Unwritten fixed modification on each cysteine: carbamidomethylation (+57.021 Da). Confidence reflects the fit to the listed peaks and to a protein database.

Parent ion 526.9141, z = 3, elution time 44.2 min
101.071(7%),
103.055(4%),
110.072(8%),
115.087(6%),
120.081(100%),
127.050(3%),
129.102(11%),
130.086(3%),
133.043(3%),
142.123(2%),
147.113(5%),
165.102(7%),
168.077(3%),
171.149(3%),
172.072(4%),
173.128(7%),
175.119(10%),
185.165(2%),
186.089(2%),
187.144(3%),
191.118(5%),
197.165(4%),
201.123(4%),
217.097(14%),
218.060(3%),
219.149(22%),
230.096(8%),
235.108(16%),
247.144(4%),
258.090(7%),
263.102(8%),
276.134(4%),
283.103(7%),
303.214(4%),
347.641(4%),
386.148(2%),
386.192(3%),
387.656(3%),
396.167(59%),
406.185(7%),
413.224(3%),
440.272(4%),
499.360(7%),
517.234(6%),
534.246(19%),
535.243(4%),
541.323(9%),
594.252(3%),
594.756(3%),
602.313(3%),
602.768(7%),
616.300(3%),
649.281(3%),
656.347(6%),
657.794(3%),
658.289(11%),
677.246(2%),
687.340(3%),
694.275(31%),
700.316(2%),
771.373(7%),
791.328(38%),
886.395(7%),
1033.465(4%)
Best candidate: VFQGNFDN[+0.9840]DTHRK 99%
Formula: C68H99N21O23
Calculated monoisotopic mass: 1577.7223 Da
Explained intensity: 54%
Bonds covered: 10 of 12
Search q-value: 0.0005
Stretches of unproven order: V1-F2, G4-N5
Assigned peaks:
  147.113 y1
  303.214 y2
  440.272 y3
  541.323 y4
  656.347 y5
  771.373 y6
  386.192 y6^2+
  886.395 y7
  1033.465 y8
  517.234 y8^2+
  602.768 y10^2+
  247.144 b2
  129.102 y1-18
  130.086 y1-17
  594.252 y10-17^2+
  657.794 y11-18^2+
  658.289 y11-17^2+
  791.328 b7-17
  219.149 a2
  172.072 internal GN
  186.089 internal QG
  235.108 internal FD-28
  263.102 internal FD
  276.134 internal FQ
  101.071 immonium Q
  110.072 immonium H
  120.081 immonium F
  594.756 y10-17^2+ 13C

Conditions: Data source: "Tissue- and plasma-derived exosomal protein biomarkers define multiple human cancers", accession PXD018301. Species listed for the study: Homo sapiens and Mus musculus. Proteins were cut into peptides with trypsin. Fragmentation used: HCD.